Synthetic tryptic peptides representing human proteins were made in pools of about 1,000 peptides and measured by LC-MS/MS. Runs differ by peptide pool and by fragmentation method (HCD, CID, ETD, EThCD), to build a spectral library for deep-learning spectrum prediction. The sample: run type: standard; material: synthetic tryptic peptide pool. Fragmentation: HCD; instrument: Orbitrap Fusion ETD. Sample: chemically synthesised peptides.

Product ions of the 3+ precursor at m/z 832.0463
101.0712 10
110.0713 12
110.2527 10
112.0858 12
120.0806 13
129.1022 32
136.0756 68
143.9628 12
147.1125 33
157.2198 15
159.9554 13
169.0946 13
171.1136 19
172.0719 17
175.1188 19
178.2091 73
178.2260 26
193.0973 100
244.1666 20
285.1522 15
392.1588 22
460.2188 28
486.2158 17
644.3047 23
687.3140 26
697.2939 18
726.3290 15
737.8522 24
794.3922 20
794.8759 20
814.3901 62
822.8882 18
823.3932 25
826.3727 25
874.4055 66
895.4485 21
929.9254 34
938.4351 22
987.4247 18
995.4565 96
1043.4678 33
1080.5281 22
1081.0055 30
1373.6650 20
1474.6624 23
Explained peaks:
immonium Q: 101.0712
immonium F: 120.0806
y(1)-H2O: 129.1022
immonium Y: 136.0756
y(1): 147.1125
int. GL: 171.1136
int. NG: 172.0719
a(2): 193.0973
b(4): 392.1588
y(11) 2+: 687.3140
y(5): 697.2939
y(12) 2+: 737.8522
y(13) 2+: 794.3922
precursor-NH3 3+: 826.3727
y(14) 2+: 874.4055
y(15)-NH3 2+: 929.9254
y(15) 2+: 938.4351
y(16) 2+: 995.4565
y(8): 1043.4678
y(18) 2+: 1080.5281
y(11): 1373.6650
y(12): 1474.6624
Proposed peptide: GYNGLNQC(+57.02)LTTTQSKMFQC(+57.02)DK - 0.99
Chemical formula: C103H164N30O36S3
Precursor error: +3.4 ppm
Share of listed intensity explained: 59%
Bonds covered: 11 of 20
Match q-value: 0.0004
Order not fixed by the main ion series: G1-N3, T11-Q13, S14-M16, F17-D20